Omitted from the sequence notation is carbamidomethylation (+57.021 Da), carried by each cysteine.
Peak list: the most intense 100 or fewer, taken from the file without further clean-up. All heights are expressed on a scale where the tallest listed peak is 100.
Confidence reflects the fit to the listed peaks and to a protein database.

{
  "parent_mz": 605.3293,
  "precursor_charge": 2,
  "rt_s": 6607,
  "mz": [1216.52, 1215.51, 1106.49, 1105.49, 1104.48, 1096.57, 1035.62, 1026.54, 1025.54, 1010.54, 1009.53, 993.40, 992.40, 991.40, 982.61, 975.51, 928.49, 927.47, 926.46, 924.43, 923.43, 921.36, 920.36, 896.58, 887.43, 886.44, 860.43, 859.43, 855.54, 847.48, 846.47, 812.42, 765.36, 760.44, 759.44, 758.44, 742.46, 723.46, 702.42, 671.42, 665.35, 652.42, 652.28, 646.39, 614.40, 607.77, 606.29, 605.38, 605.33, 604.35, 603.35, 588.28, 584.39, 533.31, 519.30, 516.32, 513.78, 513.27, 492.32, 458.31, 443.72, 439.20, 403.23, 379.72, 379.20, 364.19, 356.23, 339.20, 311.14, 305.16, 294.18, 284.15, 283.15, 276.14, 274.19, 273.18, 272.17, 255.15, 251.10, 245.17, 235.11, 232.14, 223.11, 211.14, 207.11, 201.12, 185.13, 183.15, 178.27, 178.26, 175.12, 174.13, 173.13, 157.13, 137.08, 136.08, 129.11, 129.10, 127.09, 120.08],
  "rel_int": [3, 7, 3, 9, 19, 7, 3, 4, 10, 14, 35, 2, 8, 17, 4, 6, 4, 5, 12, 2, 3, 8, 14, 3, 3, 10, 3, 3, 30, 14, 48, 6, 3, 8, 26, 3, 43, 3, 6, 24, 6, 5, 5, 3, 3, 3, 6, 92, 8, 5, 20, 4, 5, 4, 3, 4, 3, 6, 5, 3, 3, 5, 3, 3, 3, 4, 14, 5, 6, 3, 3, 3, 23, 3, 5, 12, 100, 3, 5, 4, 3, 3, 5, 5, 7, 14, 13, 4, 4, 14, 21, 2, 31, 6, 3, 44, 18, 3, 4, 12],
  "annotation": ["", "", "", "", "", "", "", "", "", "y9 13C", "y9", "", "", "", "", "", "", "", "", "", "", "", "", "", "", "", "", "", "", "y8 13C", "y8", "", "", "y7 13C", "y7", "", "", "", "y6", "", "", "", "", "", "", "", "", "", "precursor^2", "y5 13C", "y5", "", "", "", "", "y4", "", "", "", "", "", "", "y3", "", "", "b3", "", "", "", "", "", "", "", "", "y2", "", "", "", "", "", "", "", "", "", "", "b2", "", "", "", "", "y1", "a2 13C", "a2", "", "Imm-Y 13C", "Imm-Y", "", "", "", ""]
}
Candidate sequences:
#1 SLYSGVSLEVR: 98%
Modified residues: none; Calculated monoisotopic mass: 1208.6401 Da; Precursor mass error: +3.3 ppm; Backbone bonds with an ion: 9 of 10; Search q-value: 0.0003; From protein: Aldose 1-epimerase (galM, Q2K308); Measured neutral mass: 1208.644 Da; Order not fixed by the main ion series: S1-L2

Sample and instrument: Sample origin: Rhizobium etli CFN 42. Recorded for this sample: strain: CFN42; material: bacteroids from root nodules; setting: symbiosis with Phaseolus vulgaris; time: 18 days post-inoculation. The digest was prepared with trypsin. Measured on LTQ (HCD).